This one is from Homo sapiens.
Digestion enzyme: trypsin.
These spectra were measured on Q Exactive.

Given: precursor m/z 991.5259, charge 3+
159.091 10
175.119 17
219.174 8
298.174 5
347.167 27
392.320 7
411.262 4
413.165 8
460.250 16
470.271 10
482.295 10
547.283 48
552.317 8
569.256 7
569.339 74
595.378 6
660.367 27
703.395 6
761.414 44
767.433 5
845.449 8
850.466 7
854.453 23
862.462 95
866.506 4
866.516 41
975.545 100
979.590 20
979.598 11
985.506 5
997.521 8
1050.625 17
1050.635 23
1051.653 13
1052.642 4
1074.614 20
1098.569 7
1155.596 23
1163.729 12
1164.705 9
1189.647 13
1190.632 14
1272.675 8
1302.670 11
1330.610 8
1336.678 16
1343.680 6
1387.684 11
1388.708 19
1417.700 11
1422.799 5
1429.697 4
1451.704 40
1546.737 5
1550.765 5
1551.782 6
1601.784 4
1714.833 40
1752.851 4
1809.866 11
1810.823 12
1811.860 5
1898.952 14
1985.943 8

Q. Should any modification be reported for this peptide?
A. Yes. What should be reported: oxidation on M17.

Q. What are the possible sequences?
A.
1. KQNVVPTVLALGSDVDM[Oxidation]DVLTTLSLGDR (prob. 0.99)

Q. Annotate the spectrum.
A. 175.119 -> y1, 298.174 -> internal-VPT, 347.167 -> y3, 411.262 -> internal-PTVL, 460.250 -> y4, 470.271 -> b4, 482.295 -> internal-PTVLA, 547.283 -> y5, 552.317 -> b5-NH3, 569.339 -> b5, 595.378 -> internal-PTVLAL, 660.367 -> y6, 703.395 -> b14-NH3++, 761.414 -> y7, 767.433 -> b7, 862.462 -> y8, 866.506 -> b8, 975.545 -> y9, 979.590 -> b9, 1050.635 -> b10, 1074.614 -> y10, 1163.729 -> b11, 1189.647 -> y11, 1272.675 -> y12-CH4SO, 1336.678 -> y12, 1422.799 -> b14, 1451.704 -> y13, 1550.765 -> y14, 1551.782 -> y14 13C, 1752.851 -> y16, 1809.866 -> y17, 1898.952 -> b18